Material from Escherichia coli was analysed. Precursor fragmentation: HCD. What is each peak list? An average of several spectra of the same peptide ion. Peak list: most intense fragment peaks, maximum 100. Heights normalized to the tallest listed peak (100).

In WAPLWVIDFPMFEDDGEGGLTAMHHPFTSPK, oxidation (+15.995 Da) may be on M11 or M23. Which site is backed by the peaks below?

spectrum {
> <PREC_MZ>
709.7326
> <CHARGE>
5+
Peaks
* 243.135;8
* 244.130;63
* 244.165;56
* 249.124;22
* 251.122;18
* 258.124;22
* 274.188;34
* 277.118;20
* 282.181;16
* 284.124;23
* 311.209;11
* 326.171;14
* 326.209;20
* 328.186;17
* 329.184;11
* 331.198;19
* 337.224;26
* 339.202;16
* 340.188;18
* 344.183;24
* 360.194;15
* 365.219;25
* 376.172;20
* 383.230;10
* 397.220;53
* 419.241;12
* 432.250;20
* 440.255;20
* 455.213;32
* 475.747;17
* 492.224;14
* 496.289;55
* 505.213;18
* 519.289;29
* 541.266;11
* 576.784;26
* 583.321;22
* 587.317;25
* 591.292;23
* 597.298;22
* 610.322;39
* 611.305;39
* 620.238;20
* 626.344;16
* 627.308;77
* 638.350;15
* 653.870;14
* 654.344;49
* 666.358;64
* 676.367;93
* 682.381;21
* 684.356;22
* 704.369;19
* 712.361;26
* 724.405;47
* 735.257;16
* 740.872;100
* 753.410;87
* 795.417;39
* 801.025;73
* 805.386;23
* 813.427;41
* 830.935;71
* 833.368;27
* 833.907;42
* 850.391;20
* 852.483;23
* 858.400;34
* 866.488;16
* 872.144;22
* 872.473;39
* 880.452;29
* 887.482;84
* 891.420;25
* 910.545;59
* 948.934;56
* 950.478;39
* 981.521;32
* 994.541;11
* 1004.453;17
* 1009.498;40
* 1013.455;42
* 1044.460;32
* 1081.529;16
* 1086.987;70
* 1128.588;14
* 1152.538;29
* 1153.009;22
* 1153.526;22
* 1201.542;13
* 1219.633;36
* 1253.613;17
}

Judged by y11^2 at 627.308, y14^2 at 740.872 and y20^2 at 1086.987, the fit is to M11 and not to M23. The site turns out to be M11: WAPLWVIDFPM[+15.9949]FEDDGEGGLTAMHHPFTSPK.

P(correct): 0.99
Fragment matches: y2 = 244.165, y3 = 331.198, y4 = 432.250, y6 = 676.367, y7 = 813.427, y8 = 950.478, y8^2 = 475.747, y9 = 1081.529, y9^2 = 541.266, y10^2 = 576.784, y11 = 1253.613, y11^2 = 627.308, y13^2 = 712.361, y14^2 = 740.872, y16^2 = 833.907, y17^2 = 891.420, y18^2 = 948.934, y19^2 = 1013.455, y20^2 = 1086.987, b2 = 258.124, b5 = 654.344, b6 = 753.410, b7 = 866.488, b8 = 981.521, b9 = 1128.588, y7-H2O = 795.417, y19-H2O^2 = 1004.453, a5 = 626.344, internal APL = 282.181, internal VID = 328.186, internal GGLT = 329.184, internal PLW = 397.220, internal PLWV = 496.289, internal PLWVID = 724.405